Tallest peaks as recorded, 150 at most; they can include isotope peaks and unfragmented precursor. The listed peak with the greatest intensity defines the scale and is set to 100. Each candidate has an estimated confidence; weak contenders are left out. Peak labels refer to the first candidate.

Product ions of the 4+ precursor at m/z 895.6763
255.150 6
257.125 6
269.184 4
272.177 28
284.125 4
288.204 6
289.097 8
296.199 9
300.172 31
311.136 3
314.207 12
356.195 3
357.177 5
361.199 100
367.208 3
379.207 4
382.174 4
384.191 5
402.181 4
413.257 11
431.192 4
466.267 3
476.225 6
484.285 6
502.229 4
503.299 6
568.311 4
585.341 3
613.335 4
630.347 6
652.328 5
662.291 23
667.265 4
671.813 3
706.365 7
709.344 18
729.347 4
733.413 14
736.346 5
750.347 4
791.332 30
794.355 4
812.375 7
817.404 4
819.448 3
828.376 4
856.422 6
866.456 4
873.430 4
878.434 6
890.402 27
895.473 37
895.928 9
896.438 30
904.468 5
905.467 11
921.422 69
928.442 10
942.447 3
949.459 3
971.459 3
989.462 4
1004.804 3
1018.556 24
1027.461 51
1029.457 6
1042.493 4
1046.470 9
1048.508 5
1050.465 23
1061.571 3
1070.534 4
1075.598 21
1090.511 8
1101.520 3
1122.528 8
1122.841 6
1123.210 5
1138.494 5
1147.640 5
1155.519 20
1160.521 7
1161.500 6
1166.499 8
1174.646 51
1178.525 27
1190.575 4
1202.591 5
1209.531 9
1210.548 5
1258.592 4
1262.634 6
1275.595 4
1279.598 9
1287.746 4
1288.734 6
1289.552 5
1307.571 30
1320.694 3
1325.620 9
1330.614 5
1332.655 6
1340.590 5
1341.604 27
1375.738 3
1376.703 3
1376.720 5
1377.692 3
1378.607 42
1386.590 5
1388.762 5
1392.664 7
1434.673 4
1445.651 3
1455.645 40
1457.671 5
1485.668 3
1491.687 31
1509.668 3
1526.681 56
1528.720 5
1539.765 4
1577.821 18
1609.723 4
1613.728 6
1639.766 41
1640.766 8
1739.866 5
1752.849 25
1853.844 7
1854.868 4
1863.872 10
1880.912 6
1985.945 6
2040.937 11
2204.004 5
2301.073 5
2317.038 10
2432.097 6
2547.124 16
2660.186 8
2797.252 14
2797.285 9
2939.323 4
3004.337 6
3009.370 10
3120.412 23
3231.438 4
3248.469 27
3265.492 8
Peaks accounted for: y2 at 361.199 | y3 at 476.225 | y5 at 662.291 | y6 at 791.332 | y7 at 890.402 | y8 at 1027.461 | y9 at 1155.519 | y10 at 1341.604 | y11 at 1455.645 | y12 at 1526.681 | y13 at 1639.766 | y14 at 1752.849 | y15 at 1880.912 | y16 at 2040.937 | y17 at 2204.004 | y21 at 2547.124 | y22 at 2660.186 | y22 2+ at 1330.614 | y23 at 2797.252 | y25 at 2939.323 | y29 3+ at 1122.528 | b3 at 314.207 | b14 at 1376.703 | b15 at 1539.765 | y9-NH3 at 1138.494 | y12-NH3 at 1509.668 | y15-NH3 at 1863.872 | y27-H2O at 3120.412 | y28-H2O at 3248.469 | b3-H2O at 296.199 | internal QQ at 257.125 | internal C(cam)Q at 289.097 | internal VQQ at 356.195 | internal C(cam)QL at 402.181 | y13 13C at 1640.766
Likeliest peptide: TLVQQAAAHLNDGGYC(cam)QLLANWQHVEGEDWR
Certainty: 99%
Chemical formula: C156H231N47O49S | Calculated monoisotopic mass: 3578.6749 Da | Bond coverage: 21 of 30 | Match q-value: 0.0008 | Source protein: Ribosomal RNA small subunit methyltransferase C (rsmC, A0ABY3Z1P8) | Order not fixed by the main ion series: T1-L2, Q4-A6, N11-G14, G27-E28, W30-R31

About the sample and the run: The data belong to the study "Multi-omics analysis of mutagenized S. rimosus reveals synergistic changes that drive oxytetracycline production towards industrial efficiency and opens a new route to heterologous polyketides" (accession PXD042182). Taxon: Streptomyces rimosus subsp. rimosus. Sample details: material: cells. The proteins had been digested by trypsin. Instrument: Q Exactive HF. The peak lists were processed by MaxQuant, which moves fragments of known charge to their 1+ m/z.